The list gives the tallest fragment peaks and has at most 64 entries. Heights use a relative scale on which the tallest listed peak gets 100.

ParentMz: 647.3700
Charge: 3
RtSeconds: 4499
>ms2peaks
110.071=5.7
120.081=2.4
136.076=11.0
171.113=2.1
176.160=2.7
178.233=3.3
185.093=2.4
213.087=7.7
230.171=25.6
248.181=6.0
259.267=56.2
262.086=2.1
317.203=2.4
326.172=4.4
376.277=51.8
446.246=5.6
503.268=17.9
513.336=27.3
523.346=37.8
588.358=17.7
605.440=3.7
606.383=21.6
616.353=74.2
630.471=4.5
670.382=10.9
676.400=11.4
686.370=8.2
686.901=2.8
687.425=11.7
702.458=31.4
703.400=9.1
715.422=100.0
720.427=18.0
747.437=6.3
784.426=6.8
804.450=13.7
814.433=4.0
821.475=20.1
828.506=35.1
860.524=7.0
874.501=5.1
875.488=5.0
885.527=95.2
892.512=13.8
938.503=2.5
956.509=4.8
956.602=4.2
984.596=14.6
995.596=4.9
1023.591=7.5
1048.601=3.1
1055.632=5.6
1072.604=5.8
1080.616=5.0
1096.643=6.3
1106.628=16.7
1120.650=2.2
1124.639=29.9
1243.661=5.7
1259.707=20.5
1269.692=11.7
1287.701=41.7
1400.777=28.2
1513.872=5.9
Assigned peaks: 376.277 -> y1, 523.346 -> y2, 670.382 -> y3, 784.426 -> y4, 956.509 -> y6, 317.203 -> b1, 446.246 -> b2, 503.268 -> b3, 616.353 -> b4, 715.422 -> b5, 828.506 -> b6, 885.527 -> b7, 984.596 -> b8, 1055.632 -> b9, 606.383 -> y3-CH4SO, 720.427 -> y4-CH4SO, 821.475 -> y5-CH4SO, 892.512 -> y6-CH4SO, 938.503 -> y6-H2O, 1048.601 -> y8-CH4SO, 588.358 -> a4, 687.425 -> a5, 956.602 -> a8, 171.113 -> int GL, 262.086 -> int NM[+15.9949], 120.081 -> imm F, 230.171 -> whole tag
Proposed sequence: [+229.1629]-SEGLVLGVATNM[+15.9949]FK[+229.1629], 99%
Formula: C81[13C]8H148N18[15N]2O25S
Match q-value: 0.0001
Source protein: Stage V sporulation protein AC (spoVAC, P40868)
Location: 109-122
Protein's organism: Bacillus subtilis
Measured neutral mass: 1939.088 Da
Residues the ladder does not order: none

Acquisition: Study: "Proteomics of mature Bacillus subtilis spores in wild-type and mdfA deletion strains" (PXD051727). organism=Bacillus subtilis PY79. Sample conditions: strain: PY79; material: mature spores; extract: high pH reversed-phase peptide fraction; fraction: 6. The digestion used trypsin. Mass spectrometer used: Orbitrap Fusion.